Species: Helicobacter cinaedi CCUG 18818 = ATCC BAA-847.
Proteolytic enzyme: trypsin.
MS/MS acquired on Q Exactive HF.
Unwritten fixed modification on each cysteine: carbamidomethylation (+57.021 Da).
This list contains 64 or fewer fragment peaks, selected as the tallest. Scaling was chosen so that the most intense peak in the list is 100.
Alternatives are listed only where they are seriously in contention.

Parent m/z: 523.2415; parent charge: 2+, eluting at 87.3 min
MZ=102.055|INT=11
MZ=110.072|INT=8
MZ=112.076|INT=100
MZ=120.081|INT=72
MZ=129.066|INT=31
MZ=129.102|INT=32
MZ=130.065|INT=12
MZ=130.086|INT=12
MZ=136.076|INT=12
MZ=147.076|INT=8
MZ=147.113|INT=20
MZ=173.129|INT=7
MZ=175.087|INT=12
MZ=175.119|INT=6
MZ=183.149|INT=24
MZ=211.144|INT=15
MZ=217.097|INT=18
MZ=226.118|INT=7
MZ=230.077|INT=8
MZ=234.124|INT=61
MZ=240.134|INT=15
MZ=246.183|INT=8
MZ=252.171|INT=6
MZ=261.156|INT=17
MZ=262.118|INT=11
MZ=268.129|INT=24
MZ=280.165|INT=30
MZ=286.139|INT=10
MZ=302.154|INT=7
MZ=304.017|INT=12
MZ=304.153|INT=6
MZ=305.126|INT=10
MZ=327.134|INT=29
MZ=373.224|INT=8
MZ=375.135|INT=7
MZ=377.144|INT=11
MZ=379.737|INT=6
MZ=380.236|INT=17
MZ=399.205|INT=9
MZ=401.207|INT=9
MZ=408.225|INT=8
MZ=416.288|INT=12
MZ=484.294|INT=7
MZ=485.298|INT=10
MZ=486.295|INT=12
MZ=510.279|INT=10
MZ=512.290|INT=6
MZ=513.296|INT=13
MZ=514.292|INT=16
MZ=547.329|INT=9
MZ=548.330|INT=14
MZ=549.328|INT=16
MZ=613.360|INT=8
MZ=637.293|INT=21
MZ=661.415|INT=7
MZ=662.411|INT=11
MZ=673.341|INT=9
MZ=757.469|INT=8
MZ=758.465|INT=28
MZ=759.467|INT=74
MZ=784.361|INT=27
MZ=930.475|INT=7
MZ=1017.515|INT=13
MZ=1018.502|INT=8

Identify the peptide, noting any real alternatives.
NFFDNFNK
Match probability: 99%

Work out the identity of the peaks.
F immonium = 120.081, a2 = 234.124, y1-H2O = 129.102, y6 = 784.361, y5 = 637.293, y1 = 147.113, y2 = 261.156, y1-NH3 = 130.086, b2 = 262.118, FDN internal = 377.144, y3 = 408.225

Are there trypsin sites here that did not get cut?
Zero.

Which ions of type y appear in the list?
y1, y2, y3, y5 and y6.

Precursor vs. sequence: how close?
The theoretical m/z is 523.2405, which gives an error of +1.9 ppm.